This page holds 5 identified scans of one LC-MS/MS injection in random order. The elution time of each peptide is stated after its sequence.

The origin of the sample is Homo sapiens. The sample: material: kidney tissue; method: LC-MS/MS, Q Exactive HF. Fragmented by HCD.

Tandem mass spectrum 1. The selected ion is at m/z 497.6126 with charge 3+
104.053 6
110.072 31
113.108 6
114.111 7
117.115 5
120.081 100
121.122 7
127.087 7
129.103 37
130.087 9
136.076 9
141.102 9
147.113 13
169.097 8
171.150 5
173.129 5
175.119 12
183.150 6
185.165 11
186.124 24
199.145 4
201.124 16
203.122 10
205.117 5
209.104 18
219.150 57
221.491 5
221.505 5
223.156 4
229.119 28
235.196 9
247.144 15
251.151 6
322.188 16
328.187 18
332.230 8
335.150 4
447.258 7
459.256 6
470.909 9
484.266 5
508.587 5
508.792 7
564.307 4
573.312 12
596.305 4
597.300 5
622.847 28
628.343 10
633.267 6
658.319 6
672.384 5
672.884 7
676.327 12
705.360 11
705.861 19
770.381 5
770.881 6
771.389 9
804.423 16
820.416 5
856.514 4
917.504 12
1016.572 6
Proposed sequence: FVVEVIKNDDGKK
Confidence: near certain
Ion assignments: {"immonium F": 120.081, "y1-H2O": 129.103, "y1-NH3": 130.087, "y1": 147.113, "VV-CO internal": 171.150, "GK internal": 186.124, "VV internal": 199.145, "VE-CO internal": 201.124, "a2": 219.150, "VE internal": 229.119, "b2": 247.144, "VVE internal": 328.187, "y3": 332.230, "y4": 447.258, "y8(2+)": 459.256, "y9(2+)": 508.792, "y10-H2O(2+)": 564.307, "y10(2+)": 573.312, "y11(2+)": 622.847, "y6-H2O": 658.319, "y12(2+)": 672.384, "y12(2+) 13C": 672.884, "y6": 676.327, "y7": 804.423, "y8": 917.504, "y9": 1016.572}
Elution time: 39.5 minutes

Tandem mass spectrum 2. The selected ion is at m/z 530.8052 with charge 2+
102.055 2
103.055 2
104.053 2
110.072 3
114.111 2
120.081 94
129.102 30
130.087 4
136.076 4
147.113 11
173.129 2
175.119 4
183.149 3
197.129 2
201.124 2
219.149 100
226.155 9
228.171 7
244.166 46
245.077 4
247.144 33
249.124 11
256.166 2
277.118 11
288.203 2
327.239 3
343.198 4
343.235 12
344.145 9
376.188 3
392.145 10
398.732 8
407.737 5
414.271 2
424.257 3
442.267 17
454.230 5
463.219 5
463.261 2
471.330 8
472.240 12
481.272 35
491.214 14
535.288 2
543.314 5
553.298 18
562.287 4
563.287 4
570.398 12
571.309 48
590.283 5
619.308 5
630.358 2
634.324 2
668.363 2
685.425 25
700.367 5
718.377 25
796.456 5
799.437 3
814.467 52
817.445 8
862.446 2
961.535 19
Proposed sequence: VFEDVKVPK
Confidence: near certain
Ion assignments: {"immonium E": 102.055, "immonium F": 120.081, "y1-H2O": 129.102, "y1-NH3": 130.087, "y1": 147.113, "VP internal": 197.129, "a2": 219.149, "y2-H2O": 226.155, "VK internal": 228.171, "y2": 244.166, "ED internal": 245.077, "b2": 247.144, "FE-CO internal": 249.124, "FE internal": 277.118, "VKV internal": 327.239, "DVK internal": 343.198, "y3": 343.235, "EDV internal": 344.145, "b3": 376.188, "FED internal": 392.145, "y7-H2O(2+)": 398.732, "y7(2+)": 407.737, "DVKV internal": 442.267, "a4": 463.219, "y4": 471.330, "EDVK internal": 472.240, "y8(2+)": 481.272, "b4": 491.214, "a5": 562.287, "y5": 570.398, "b5": 590.283, "y6": 685.425, "b6-H2O": 700.367, "b6": 718.377, "y7-H2O": 796.456, "b7-H2O": 799.437, "y7": 814.467, "b7": 817.445, "y8": 961.535}
Elution time: 54.0 minutes

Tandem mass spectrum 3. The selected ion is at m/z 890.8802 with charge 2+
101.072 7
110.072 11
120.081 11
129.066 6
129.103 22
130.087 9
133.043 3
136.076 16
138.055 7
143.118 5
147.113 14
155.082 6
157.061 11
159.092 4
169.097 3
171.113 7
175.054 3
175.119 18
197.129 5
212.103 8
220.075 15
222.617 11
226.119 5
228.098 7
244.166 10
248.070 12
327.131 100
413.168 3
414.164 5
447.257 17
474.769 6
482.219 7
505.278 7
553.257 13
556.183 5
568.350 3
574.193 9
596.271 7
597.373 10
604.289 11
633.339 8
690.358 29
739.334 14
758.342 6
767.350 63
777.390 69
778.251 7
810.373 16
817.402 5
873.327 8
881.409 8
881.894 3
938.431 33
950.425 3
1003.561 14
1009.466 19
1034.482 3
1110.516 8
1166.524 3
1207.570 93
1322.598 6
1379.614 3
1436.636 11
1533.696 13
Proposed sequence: C(cam)SPGGDPTAGAAWAC(cam)FR
Confidence: near certain
Ion assignments: {"AG-CO internal": 101.072, "immonium F": 120.081, "AG internal": 129.066, "a1": 133.043, "PG internal": 155.082, "immonium W": 159.092, "y1": 175.119, "PGG internal": 212.103, "a2": 220.075, "b2": 248.070, "PGGD internal": 327.131, "y3": 482.219, "y4": 553.257, "b6-H2O": 556.183, "b6": 574.193, "y11(2+)": 604.289, "y5": 739.334, "y15-H2O(2+)": 758.342, "y15(2+)": 767.350, "y6": 810.373, "y7": 881.409, "y8": 938.431, "y9": 1009.466, "y10": 1110.516, "y11": 1207.570, "y12": 1322.598, "y13": 1379.614, "y14": 1436.636, "y15": 1533.696}
Elution time: 62.0 minutes

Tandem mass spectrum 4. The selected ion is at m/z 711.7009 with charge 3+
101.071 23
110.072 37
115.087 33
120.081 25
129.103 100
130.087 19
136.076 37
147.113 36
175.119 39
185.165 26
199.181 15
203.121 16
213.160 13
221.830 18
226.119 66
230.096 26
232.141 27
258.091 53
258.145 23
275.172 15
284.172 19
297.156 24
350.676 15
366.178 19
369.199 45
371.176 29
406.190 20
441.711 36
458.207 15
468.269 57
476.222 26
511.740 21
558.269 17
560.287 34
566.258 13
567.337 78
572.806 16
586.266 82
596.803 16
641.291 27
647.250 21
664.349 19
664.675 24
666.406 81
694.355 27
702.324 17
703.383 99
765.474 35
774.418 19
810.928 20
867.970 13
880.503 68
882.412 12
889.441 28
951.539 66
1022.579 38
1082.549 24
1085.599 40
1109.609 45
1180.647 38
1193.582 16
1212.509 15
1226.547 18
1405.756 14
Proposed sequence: AAPC(cam)LSGAPQASAADVVVVHGR
Confidence: near certain
Ion assignments: {"immonium Q": 101.071, "immonium H": 110.072, "a2": 115.087, "y1": 175.119, "PQ internal": 226.119, "PC(cam)-CO internal": 230.096, "y2": 232.141, "PC(cam) internal": 258.091, "LSG internal": 258.145, "y5(2+)": 284.172, "APQ internal": 297.156, "y3": 369.199, "PC(cam)L internal": 371.176, "PC(cam)LS internal": 458.207, "y4": 468.269, "y5": 567.337, "PC(cam)LSGA internal": 586.266, "y6": 666.406, "y14(2+)": 703.383, "y7": 765.474, "y17(2+)": 810.928, "y8": 880.503, "y9": 951.539, "y10": 1022.579, "y11": 1109.609, "y12": 1180.647, "y14": 1405.756}
Elution time: 48.7 minutes

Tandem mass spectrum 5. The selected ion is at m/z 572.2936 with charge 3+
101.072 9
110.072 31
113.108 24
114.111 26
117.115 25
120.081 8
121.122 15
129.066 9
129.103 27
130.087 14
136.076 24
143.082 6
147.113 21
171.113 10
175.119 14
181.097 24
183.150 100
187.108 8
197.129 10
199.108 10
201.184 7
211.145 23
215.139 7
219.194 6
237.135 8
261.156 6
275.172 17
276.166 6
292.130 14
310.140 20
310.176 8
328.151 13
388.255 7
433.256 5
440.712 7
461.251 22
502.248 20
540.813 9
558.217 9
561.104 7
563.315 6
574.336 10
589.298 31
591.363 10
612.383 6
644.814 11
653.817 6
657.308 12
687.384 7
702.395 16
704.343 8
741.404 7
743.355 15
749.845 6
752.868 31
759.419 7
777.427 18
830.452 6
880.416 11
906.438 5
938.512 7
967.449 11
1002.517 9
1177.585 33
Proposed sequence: PIPTEPLSHGSTTSYK
Confidence: near certain
Ion assignments: {"immonium H": 110.072, "y1-H2O": 129.103, "y1-NH3": 130.087, "immonium Y": 136.076, "y1": 147.113, "a2": 183.150, "y3(2+)": 199.108, "b2": 211.145, "PTE-H2O internal": 310.140, "y2": 310.176, "PTE internal": 328.151, "y8(2+)": 440.712, "y14(3+)": 502.248, "y11(2+)": 589.298, "y12-H2O(2+)": 644.814, "y12(2+)": 653.817, "y13(2+)": 704.343, "y7": 743.355, "y14(2+)": 752.868, "y8": 880.416, "y9": 967.449, "y11": 1177.585}
Elution time: 38.3 minutes